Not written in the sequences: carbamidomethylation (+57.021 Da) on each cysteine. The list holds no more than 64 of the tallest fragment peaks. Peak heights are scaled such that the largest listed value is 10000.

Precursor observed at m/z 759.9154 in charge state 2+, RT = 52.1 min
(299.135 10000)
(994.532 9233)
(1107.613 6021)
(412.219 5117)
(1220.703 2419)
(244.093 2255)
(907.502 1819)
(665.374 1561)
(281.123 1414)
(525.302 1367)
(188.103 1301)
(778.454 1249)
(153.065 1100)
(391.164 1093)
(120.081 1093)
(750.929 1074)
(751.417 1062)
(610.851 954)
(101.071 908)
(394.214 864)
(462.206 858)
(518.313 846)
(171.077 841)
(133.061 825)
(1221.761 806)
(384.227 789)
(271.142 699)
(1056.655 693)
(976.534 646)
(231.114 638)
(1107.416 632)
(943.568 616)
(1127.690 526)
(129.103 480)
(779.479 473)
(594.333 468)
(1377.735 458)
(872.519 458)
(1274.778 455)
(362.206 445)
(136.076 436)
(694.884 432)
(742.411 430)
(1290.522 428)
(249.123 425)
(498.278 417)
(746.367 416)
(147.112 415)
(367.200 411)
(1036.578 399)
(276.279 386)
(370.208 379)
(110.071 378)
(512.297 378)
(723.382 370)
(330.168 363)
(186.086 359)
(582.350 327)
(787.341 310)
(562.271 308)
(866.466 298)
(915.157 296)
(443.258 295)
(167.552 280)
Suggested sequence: [Acetyl]-AGQLLSELFTNRK 0.80; or [Acetyl]-AGQLISELFTNRK 0.20
Mass alone cannot separate the I and L versions.
Peaks accounted for (best match): 101.071 [imm Q], 120.081 [imm F], 129.103 [y1-H2O], 147.112 [y1], 153.065 [b2-H2O], 171.077 [b2], 186.086 [int GQ], 231.114 [int FT-H2O], 249.123 [int FT], 271.142 [a3], 281.123 [b3-H2O], 299.135 [b3], 330.168 [int LSE], 362.206 [int LFT], 384.227 [a4], 394.214 [b4-H2O], 412.219 [b4], 518.313 [y4], 525.302 [b5], 594.333 [b6-H2O], 610.851 [y10(2+)], 665.374 [y5], 694.884 [y12-NH3(2+)], 751.417 [precursor-NH3(2+)], 778.454 [y6], 907.502 [y7], 976.534 [y8-H2O], 994.532 [y8], 1107.613 [y9], 1220.703 [y10]

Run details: Origin (species): Homo sapiens. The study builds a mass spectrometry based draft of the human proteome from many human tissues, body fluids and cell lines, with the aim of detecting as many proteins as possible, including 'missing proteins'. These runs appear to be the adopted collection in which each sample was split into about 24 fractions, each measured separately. The peptides come from proteins digested with trypsin. The method of fragmentation was HCD.